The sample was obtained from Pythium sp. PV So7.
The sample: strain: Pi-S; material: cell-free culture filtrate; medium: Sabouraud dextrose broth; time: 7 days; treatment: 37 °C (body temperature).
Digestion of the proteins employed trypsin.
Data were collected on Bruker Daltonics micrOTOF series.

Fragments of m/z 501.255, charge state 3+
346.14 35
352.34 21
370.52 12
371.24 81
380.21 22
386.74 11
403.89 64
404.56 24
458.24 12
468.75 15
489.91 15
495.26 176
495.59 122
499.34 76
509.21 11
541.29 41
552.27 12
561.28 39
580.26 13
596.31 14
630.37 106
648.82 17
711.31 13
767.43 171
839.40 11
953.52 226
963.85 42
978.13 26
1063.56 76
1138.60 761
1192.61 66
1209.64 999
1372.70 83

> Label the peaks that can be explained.
- 371.24: y3
- 499.34: y4
- 630.37: y5
- 767.43: y6
- 953.52: y7
- 541.29: y8++
- 1138.60: y9
- 1209.64: y10
- 1372.70: y11
- 458.24: y11+++
- 468.75: y7-NH3++
- 561.28: y9-NH3++
- 1192.61: y10-NH3
- 346.14: b3-H2O

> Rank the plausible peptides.
EYAGQWHMKPVR [confident]